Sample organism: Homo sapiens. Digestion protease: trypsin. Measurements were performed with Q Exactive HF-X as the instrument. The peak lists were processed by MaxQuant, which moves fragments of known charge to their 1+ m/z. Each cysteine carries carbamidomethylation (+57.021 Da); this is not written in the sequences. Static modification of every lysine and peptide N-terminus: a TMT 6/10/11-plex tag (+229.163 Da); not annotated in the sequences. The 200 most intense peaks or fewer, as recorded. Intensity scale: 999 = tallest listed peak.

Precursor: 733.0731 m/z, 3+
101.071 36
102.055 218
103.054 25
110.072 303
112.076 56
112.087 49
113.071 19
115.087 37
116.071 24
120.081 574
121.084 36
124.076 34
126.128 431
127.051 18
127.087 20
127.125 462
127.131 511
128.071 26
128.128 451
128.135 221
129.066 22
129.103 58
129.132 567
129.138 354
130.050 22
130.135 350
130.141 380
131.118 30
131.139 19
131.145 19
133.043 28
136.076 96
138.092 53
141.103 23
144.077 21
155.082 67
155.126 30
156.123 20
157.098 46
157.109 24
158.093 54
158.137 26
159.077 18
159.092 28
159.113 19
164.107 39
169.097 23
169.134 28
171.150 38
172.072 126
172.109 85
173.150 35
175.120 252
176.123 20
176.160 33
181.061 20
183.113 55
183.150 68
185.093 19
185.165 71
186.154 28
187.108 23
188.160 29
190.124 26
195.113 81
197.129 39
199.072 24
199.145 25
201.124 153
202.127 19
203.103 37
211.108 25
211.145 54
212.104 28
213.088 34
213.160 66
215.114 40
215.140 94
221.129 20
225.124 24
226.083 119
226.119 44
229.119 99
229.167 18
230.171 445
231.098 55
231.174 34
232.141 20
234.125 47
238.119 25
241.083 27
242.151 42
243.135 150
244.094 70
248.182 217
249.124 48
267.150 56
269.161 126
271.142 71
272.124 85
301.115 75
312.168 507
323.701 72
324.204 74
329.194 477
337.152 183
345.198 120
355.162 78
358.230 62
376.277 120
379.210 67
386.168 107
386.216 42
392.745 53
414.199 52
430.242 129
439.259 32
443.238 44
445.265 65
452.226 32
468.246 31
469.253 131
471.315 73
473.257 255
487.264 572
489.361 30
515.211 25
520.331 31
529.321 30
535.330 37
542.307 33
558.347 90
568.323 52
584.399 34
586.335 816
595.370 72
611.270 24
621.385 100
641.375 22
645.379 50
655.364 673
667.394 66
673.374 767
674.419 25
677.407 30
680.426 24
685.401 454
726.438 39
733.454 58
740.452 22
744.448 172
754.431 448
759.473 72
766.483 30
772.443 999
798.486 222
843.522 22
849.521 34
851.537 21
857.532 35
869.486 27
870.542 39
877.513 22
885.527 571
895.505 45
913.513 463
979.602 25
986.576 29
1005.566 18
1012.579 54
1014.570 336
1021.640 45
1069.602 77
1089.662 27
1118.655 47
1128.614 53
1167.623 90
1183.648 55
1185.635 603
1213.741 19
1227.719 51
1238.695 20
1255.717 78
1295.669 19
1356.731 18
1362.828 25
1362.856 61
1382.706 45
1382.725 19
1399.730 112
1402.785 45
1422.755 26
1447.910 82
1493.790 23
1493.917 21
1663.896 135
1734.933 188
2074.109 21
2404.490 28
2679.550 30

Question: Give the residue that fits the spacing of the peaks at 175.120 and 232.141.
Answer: Delta = 57.021; match: glycine (G) (residue mass 57.021).

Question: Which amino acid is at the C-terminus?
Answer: R, arginine.

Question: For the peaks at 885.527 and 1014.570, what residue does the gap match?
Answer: They sit 129.043 apart, and that matches glutamate (E) (residue mass 129.043).

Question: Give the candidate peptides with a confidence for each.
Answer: DQLSVLENGVDIVVGTPGR [99%]

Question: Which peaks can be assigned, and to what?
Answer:
175.120 → y1
232.141 → y2
329.194 → y3
430.242 → y4
487.264 → y5
685.401 → y7
798.486 → y8
913.513 → y9
1012.579 → y10
1069.602 → y11
1183.648 → y12
345.198 → b1
473.257 → b2
673.374 → b4
772.443 → b5
885.527 → b6
1014.570 → b7
1128.614 → b8
1185.635 → b9
1399.730 → b11
157.109 → y1-H2O
158.093 → y1-NH3
215.114 → y2-NH3
312.168 → y3-NH3
469.253 → y5-H2O
667.394 → y7-H2O
895.505 → y9-H2O
1295.669 → y13-NH3
655.364 → b4-H2O
754.431 → b5-H2O
1167.623 → b9-H2O
1382.706 → b11-NH3
445.265 → a2
558.347 → a3
645.379 → a4
744.448 → a5
857.532 → a6
986.576 → a7
127.087 → int PG-CO
129.103 → int GV-CO
144.077 → int NG-CO
155.082 → int PG
157.098 → int GV
159.077 → int GT
159.113 → int SV-CO
169.097 → int SV-H2O
171.150 → int VV-CO
172.072 → int NG
183.113 → int LS-H2O
185.165 → int VL-CO
187.108 → int SV
199.145 → int VV
201.124 → int LS
213.160 → int VL
215.140 → int LE-CO
225.124 → int LE-H2O
226.083 → int EN-H2O
229.119 → int DI
242.151 → int QL
243.135 → int LE
244.094 → int EN
271.142 → int NGV
272.124 → int GVD
301.115 → int ENG
386.168 → int NGVD
414.199 → int LENG
101.071 → immonium Q
102.055 → immonium E
112.087 → immonium R-NH3
230.171 → whole tag
126.128 → tag reporter
127.125 → tag reporter
127.131 → tag reporter
128.128 → tag reporter
128.135 → tag reporter
129.132 → tag reporter
129.138 → tag reporter
130.135 → tag reporter
130.141 → tag reporter
131.139 → tag reporter
131.145 → tag reporter
176.123 → y1 isotope
202.127 → int LS isotope
231.174 → whole tag isotope

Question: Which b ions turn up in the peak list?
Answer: b1, b2, b4, b5, b6, b7, b8, b9 and b11.

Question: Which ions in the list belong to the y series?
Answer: y1, y2, y3, y4, y5, y7, y8, y9, y10, y11 and y12.

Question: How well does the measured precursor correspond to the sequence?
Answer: m/z calculated: 733.0724. Resulting error: +1.0 ppm.

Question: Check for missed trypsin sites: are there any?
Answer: The peptide contains none.